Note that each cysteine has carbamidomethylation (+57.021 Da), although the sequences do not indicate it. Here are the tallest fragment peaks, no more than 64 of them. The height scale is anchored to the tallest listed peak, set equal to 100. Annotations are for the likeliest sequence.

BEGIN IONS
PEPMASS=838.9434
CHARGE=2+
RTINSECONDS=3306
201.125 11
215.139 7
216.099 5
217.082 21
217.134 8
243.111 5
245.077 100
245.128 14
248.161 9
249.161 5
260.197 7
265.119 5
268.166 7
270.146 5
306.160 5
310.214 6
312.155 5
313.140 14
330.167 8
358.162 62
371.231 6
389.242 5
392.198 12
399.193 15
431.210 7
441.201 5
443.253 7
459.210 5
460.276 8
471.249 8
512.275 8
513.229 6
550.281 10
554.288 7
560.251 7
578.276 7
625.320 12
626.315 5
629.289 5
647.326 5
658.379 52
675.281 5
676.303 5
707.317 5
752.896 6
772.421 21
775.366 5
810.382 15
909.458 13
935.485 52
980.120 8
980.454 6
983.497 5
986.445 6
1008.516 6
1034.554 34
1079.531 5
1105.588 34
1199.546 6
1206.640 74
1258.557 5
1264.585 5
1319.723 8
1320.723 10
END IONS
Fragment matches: 260.20: y2+ +IK, 389.24: y3+ +E, 460.28: y4+ +A, 658.38: y6+ +PT, 772.42: y7+ +N, 935.49: y8+ +Y, 1034.55: y9+ +V, 1105.59: y10+ +A, 1206.64: y11+ +T, 1319.72: y12+ +I, 245.08: b2+ +N[Deamidated]E, 358.16: b3+ +L, 471.25: b4+ +I, 371.23: y3-H2O+, 443.25: y4-NH3+, 554.29: b5-H2O+, 625.32: b6-H2O+, 217.08: a2+, 330.17: a3+, 215.14: internal-IT, 270.15: internal-PTA, 512.28: internal-PTAEI, 1320.72: y12+ M+1
First choice: N[Deamidated]ELITAVYNPTAEIK
Confidence in the match: 0.98
Modifications: deamidation on N1
Error: +3.2 ppm
Cleavages seen: 11 of 14
Protein match: Apolipophorin isoform X1 (LOC113521068, A0A6J1X726)
Position in protein: 195-209
Organism: Galleria mellonella

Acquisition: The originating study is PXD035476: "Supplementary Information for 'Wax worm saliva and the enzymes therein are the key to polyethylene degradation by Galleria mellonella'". The sample was taken from Galleria mellonella. The sample: material: saliva; time: larva; medium: beeswax. Cleavage enzyme: trypsin. Spectra from Q Exactive HF.